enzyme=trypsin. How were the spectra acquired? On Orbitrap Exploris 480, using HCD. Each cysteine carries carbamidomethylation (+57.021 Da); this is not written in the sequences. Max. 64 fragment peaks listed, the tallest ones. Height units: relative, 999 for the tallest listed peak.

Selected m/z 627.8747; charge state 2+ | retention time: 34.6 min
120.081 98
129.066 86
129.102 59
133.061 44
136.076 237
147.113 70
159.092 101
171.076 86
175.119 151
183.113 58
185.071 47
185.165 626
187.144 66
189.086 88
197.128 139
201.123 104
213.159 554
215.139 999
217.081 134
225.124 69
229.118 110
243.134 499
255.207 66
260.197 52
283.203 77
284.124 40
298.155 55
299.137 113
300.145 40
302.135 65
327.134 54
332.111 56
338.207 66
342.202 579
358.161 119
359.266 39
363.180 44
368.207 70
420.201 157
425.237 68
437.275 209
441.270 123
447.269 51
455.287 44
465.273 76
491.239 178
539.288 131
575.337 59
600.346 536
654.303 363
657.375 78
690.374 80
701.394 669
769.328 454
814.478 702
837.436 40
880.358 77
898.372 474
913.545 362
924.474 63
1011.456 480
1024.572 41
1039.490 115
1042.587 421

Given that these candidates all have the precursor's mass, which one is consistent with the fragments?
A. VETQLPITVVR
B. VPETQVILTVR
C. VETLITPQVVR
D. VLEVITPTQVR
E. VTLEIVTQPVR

D

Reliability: 0.99
Peaks accounted for: 175.12 is y1, 185.17 is a2, 213.16 is b2, 342.20 is b3, 441.27 is b4, 455.29 is LEVI internal, 600.35 is y5, 701.39 is y6, 814.48 is y7, 913.55 is y8, 1024.57 is y9-H2O, 1042.59 is y9